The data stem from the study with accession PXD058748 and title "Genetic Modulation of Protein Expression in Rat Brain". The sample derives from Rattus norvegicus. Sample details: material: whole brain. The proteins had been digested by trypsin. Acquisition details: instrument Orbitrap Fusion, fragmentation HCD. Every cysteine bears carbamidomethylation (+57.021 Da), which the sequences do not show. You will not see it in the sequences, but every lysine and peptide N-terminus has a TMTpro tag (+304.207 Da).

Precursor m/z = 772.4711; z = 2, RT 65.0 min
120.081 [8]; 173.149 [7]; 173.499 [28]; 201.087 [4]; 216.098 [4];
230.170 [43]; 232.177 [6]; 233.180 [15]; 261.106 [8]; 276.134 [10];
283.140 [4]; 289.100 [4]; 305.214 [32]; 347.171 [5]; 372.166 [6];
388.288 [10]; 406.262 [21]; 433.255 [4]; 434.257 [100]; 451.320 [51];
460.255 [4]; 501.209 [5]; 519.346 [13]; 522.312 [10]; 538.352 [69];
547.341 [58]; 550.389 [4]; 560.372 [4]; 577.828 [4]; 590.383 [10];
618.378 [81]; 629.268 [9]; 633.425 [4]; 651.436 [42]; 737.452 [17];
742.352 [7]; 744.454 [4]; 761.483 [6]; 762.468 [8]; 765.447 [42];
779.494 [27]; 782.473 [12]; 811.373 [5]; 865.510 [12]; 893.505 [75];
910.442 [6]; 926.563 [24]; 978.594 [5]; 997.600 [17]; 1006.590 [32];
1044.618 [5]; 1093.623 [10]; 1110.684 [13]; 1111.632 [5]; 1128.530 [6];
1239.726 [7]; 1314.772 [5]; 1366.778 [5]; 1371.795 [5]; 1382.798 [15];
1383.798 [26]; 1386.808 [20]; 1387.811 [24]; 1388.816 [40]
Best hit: ELAFQISK [0.50] / ELAFQLSK [0.50]
The I/L forms fit the peaks equally well.
Peak labels under the best match: 120.081 = immonium F, 276.134 = internal FQ, 305.214 = whole tag, 347.171 = internal AFQ, 406.262 = a1, 434.257 = b1, 451.320 = y1, 460.255 = internal LAFQ, 519.346 = a2, 538.352 = y2, 547.341 = b2, 590.383 = a3, 618.378 = b3, 633.425 = y3-H2O, 651.436 = y3, 737.452 = a4, 761.483 = y4-H2O, 762.468 = y4-NH3, 765.447 = b4, 779.494 = y4, 865.510 = a5, 893.505 = b5, 926.563 = y5, 978.594 = a6, 997.600 = y6, 1006.590 = b6, 1093.623 = b7, 1110.684 = y7